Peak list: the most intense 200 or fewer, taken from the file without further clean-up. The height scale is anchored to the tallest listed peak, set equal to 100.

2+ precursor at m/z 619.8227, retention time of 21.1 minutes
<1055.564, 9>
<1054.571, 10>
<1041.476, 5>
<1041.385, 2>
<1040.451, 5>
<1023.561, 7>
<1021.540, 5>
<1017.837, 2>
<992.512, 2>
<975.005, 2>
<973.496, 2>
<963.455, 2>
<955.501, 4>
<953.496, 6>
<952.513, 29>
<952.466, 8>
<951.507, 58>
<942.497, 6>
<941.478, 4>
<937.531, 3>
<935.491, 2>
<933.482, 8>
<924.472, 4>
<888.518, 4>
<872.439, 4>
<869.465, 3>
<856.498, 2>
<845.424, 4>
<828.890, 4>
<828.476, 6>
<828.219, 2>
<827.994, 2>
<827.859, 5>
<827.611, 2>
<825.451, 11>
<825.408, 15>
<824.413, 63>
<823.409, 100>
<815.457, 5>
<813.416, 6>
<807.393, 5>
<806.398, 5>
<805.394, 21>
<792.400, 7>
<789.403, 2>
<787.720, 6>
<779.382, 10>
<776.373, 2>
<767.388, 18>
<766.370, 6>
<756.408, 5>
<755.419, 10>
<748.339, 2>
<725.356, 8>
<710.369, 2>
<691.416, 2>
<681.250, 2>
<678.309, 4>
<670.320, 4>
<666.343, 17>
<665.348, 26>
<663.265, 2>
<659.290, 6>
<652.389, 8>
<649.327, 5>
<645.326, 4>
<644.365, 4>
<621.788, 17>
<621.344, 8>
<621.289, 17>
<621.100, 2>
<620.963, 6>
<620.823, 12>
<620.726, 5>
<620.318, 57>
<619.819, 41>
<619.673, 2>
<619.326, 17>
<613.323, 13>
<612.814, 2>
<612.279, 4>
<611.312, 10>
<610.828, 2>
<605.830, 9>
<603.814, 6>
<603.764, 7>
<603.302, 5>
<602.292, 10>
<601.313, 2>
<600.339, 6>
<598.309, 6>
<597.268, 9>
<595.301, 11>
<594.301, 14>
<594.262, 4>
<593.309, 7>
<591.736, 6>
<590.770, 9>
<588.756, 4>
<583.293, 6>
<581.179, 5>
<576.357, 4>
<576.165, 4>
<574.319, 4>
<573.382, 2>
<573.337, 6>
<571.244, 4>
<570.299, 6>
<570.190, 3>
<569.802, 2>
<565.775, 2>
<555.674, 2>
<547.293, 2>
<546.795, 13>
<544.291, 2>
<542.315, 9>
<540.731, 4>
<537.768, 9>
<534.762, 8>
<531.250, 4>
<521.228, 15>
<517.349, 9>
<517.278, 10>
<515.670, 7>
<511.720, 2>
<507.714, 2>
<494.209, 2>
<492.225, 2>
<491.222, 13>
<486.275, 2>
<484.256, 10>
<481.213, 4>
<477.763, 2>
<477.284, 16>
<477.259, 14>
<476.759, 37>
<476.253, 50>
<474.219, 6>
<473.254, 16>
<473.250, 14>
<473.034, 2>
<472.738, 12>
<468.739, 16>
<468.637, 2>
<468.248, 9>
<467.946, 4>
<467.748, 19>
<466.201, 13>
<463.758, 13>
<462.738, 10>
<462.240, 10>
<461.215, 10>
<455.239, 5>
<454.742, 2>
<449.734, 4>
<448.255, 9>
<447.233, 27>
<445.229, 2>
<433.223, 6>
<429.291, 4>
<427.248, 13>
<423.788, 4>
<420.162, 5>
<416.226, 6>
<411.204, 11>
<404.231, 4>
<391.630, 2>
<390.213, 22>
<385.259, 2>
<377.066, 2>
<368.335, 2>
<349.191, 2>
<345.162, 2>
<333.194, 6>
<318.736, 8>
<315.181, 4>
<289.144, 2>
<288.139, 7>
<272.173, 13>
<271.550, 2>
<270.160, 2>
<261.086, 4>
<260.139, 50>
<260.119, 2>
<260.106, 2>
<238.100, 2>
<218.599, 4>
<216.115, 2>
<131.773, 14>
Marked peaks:
a_2 260.139
b_2 288.139
b_2 isotope 289.144
y_2-H2O 315.181
y_2 333.194
y_3 390.213
b_3 416.226
y_4 447.233
b_4-H2O 455.239
y_9-NH3(2+) 467.748
y_9-NH3(2+) isotope 468.248
b_4 473.250
y_9(2+) 476.253
y_9(2+) isotope 476.759
y_9(2+) 2nd isotope 477.259
y_9(2+) 3rd isotope 477.763
b_10-H2O(2+) 537.768
y_5 594.301
y_5 isotope 595.301
prec-NH3(2+) 611.312
prec(2+) 619.819
prec(2+) isotope 620.318
prec(2+) 2nd isotope 620.823
b_6 645.326
y_6 665.348
b_7 792.400
y_8-H2O 805.394
y_8-H2O isotope 806.398
y_8 823.409
y_8 isotope 824.413
y_9-H2O 933.482
y_9 951.507
y_9 isotope 952.513
Top candidate: TWKGTAFGGWK [very strong]
Theoretical neutral mass: 1237.6244 Da
Error: +5.2 ppm
Intensity explained: 46%
Bond coverage: 8 of 10
Stretches of unproven order: T1-W2, W10-K11

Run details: The analysed material came from Ovis aries. Cleavage enzyme: trypsin. The data come from timsTOF Pro.